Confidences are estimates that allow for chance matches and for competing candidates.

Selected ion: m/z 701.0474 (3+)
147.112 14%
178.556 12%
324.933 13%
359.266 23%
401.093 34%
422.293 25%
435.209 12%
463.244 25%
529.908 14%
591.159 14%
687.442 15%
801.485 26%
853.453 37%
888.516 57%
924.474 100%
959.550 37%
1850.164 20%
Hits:
1. LPTNAVGEAAFAASNTNIVIK, probability 90%
Mods: none | Matched intensity: 65% | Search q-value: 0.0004 | Source protein: Glycosyl hydrolase, BNR repeat-containing protein (Fjoh_4778, A5FAJ8) | Position in protein: 183-203
Fragment assignments: y(1)+ at 147.112, y(3)+ at 359.266, y(6)+ at 687.442, y(7)+ at 801.485, b(9)+ at 853.453, y(8)+ at 888.516, b(10)+ at 924.474, y(9)+ at 959.550

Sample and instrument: Biological source: Flavobacterium johnsoniae. Sample details: strain: CJ1827 (streptomycin-resistant derivative of ATCC 17061); material: cell lysate; medium: Casitone Yeast Extract (CYE); extract: anti-GFP co-immunoprecipitation after DSSO cross-linking. The digestion used trypsin. These spectra were measured on Q Exactive Plus. Peaks come from MaxQuant's processed lists, in which most multiply charged fragments are given as 1+.